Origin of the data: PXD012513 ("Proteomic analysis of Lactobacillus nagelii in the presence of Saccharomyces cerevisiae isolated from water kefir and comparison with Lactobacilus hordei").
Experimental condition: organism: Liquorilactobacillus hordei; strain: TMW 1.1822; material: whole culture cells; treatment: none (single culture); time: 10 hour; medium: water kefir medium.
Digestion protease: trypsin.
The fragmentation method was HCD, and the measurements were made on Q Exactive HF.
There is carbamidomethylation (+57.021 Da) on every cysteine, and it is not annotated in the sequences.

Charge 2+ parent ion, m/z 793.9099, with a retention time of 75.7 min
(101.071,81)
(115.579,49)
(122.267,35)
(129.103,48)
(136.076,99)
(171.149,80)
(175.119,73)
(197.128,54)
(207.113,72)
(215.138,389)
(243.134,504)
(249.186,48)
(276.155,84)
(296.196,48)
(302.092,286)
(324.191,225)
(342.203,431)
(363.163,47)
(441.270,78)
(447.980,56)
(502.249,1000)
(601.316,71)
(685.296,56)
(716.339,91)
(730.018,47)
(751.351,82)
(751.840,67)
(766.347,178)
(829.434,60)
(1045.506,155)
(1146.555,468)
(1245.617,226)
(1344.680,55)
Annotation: 129.103 y1-H2O; 197.128 int VP; 215.138 a2; 243.134 b2; 276.155 y2; 324.191 b3-H2O; 342.203 b3; 441.270 b4; 502.249 y4; 601.316 y5; 716.339 y6; 829.434 y7; 1045.506 y9; 1146.555 y10; 1245.617 y11; 1344.680 y12
Candidates:
1) EIVVTDTIDVPEEK [0.99]
Calculated monoisotopic mass: 1585.8087 Da | Explained intensity: 74% | Backbone bonds with an ion: 9 of 13 | Taxon: Liquorilactobacillus hordei | Measured neutral mass: 1585.805 Da